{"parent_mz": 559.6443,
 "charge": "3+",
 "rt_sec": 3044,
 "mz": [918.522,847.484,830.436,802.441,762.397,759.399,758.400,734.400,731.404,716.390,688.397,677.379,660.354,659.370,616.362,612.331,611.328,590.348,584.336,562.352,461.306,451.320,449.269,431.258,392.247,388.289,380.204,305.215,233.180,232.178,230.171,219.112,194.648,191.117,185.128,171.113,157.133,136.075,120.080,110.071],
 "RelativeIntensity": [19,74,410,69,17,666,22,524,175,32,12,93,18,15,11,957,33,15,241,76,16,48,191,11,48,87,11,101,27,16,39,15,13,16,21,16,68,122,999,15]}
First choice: [TMTpro]-SGYFALGN[Ammonia-loss]EK[TMTpro] - leaning
Observed mass: 1675.911 Da
Interpreted peaks: Imm-F at 120.080 | Imm-Y at 136.075 | AL-CO internal at 157.133 | LG internal at 171.113 | AL internal at 185.128 | FA-CO internal at 191.117 | FA internal at 219.112 | whole tag at 305.215 | b1 at 392.247 | b2-H2O at 431.258 | b2 at 449.269 | y1 at 451.320 | y2-H2O at 562.352 | a3 at 584.336 | b3 at 612.331 | y3-H2O at 659.370 | y3-NH3 at 660.354 | y3 at 677.379 | y4-H2O at 716.390 | a4 at 731.404 | y4 at 734.400 | b4 at 759.399 | a5 at 802.441 | b5 at 830.436 | y5 at 847.484 | y6 at 918.522

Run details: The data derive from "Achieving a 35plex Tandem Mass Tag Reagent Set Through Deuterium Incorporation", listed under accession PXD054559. The sample is from Homo sapiens. Experimental condition: material: cells. Digestion enzyme: trypsin. How were the ions fragmented? By HCD.